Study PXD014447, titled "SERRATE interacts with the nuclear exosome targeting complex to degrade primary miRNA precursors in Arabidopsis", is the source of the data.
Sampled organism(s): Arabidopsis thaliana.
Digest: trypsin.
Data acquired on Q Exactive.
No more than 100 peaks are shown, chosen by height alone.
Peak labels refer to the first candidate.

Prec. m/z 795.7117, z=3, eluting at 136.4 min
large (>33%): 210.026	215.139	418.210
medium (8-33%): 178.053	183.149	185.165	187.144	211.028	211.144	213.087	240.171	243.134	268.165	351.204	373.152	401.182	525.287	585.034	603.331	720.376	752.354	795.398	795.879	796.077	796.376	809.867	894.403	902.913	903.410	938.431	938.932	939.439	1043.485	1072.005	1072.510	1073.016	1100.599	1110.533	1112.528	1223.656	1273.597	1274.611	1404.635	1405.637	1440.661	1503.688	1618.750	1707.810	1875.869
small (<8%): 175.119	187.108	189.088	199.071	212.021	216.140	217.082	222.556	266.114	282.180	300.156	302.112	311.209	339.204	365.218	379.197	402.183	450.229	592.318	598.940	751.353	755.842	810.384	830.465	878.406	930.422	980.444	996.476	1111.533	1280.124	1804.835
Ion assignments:
183.149 internal PI-CO
211.144 internal PI
215.139 a2
243.134 b2
268.165 internal GPI
282.180 internal PIA
300.156 b3
302.112 internal WD
339.204 internal GPIA
373.152 internal AWD
379.197 b4-H2O
401.182 internal WDV
402.183 internal WDV iso1
418.210 y3-H2O
592.318 y4
720.376 y5
752.354 y11^2
809.867 y12^2
894.403 y13-NH3^2
902.913 y13^2
903.410 y13^2 iso1
938.431 y14^2
938.932 y14^2 iso1
939.439 y14^2 iso2
996.476 y7
1043.485 y16^2
1072.005 y17^2
1072.510 y17^2 iso1
1073.016 y17^2 iso2
1110.533 y8
1111.533 y8 iso1
1112.528 b10
1273.597 y9
1404.635 y10
1405.637 y10 iso1
1503.688 y11
1618.750 y12
1804.835 y13
1875.869 y14
Candidate: LEGPIAWDVMYNFEQRW[Oxidation]SK, probability 90%
Residues whose order the peaks leave open: L1-E2, P4-I5, F13-E14, R16-K19